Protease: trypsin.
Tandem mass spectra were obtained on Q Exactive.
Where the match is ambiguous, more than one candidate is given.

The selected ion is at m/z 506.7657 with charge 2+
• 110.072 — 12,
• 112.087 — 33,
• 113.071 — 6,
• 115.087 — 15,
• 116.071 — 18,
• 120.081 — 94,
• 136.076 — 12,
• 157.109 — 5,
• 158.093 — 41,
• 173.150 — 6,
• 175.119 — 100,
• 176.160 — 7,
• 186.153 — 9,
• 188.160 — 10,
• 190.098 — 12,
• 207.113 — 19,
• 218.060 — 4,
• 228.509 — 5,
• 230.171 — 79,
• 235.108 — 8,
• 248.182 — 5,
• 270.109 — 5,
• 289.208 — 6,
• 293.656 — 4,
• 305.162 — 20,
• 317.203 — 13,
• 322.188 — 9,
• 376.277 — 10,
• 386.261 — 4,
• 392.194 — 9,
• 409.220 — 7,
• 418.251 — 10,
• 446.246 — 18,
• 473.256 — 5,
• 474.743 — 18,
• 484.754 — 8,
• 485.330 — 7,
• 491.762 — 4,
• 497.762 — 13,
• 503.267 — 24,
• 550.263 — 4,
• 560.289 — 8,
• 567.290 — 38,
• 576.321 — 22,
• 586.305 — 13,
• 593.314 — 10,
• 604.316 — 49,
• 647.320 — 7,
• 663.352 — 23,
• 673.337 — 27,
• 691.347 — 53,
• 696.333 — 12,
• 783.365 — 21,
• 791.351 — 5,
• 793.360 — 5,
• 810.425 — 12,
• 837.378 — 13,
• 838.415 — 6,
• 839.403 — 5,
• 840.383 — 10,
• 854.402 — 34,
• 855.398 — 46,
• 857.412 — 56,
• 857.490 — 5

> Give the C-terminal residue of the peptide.
Arginine [R].

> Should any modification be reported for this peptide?
Yes, the peptide has a TMT 6/10/11-plex tag on the N-terminus.

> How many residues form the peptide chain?
Residues: 7.

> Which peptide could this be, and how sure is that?
1. (+229.16)-SEGTSFR 99%

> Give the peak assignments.
175.119 → y1
120.081 → F immonium
230.171 → cleaved tag
691.347 → b5
604.316 → b4
158.093 → y1-17
567.290 → y5
112.087 → R-17 immonium
673.337 → b5-18
503.267 → b3
663.352 → a5
576.321 → a4
305.162 → y2-17
207.113 → SF-28 internal
446.246 → b2
586.305 → b4-18
497.762 → prec-18^2
317.203 → b1
810.425 → a6
696.333 → y6
418.251 → a2
392.194 → y3-17
322.188 → y2
235.108 → SF internal
409.220 → y3
838.415 → b6
289.208 → a1
157.109 → y1-18
550.263 → y5-17

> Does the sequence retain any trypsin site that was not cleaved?
No missed sites.

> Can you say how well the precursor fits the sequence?
Expected m/z 506.7667; deviation -1.9 ppm.

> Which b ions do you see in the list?
b1, b2, b3, b4, b5 and b6.

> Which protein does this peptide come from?
Small ribosomal subunit protein eS27A (RPS27A, P35997), residues 74 to 80 (other genes whose proteins hold it: 1).